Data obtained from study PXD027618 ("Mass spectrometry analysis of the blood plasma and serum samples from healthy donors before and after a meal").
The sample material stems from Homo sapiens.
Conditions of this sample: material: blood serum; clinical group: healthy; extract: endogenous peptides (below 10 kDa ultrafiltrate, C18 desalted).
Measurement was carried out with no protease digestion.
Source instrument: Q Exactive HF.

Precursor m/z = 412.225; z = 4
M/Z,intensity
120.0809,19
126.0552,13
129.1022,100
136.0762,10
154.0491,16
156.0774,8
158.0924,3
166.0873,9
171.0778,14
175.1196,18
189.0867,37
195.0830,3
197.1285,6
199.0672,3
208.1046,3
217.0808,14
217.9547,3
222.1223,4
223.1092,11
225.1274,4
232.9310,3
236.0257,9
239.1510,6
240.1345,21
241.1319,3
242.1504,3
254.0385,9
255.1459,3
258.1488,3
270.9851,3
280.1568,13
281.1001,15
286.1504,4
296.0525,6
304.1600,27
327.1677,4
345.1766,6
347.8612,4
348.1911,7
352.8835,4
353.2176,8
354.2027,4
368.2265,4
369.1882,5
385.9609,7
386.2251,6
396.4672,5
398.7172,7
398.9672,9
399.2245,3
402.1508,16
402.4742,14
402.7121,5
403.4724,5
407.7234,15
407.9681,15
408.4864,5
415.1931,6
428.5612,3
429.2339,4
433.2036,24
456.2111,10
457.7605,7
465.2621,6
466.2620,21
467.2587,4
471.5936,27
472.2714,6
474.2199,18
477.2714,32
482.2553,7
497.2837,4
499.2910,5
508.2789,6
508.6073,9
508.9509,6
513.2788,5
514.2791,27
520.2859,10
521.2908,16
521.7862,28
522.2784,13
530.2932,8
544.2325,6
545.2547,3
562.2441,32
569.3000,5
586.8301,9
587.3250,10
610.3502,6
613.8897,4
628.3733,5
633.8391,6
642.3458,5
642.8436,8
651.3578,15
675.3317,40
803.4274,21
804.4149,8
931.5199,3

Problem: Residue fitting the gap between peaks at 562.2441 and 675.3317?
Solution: A difference of 113.0876 is observed; it matches leucine or isoleucine (L/I), residue mass 113.0841.

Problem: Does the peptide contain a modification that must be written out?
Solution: Nope.

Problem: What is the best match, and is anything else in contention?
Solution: SEKEIQKKIEEER (99%)

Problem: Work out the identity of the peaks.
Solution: 175.12 y1 +R, 304.16 y2 +E, 433.20 y3 +E, 562.24 y4 +E, 675.33 y5 +I, 803.43 y6 +K, 931.52 y7 +K, 466.26 y7++, 530.29 y8++ +Q, 586.83 y9++ +I, 651.36 y10++ +E, 477.27 y11+++ +K, 520.29 y12+++ +E, 217.08 b2 +SE, 345.18 b3 +K, 474.22 b4 +E, 158.09 y1-NH3, 286.15 y2-H2O, 415.19 y3-H2O, 544.23 y4-H2O, 521.29 y8-H2O++, 521.79 y8-NH3++, 642.35 y10-H2O++, 642.84 y10-NH3++, 327.17 b3-H2O, 456.21 b4-H2O, 569.30 b5-H2O, 189.09 a2, 407.72 precursor-H2O++++, 407.97 precursor-NH3++++, 242.15 internal-IQ

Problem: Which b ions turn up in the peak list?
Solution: b2, b3 and b4.

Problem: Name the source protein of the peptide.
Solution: Nexilin (NEXN, Q0ZGT2), residues 459 to 471.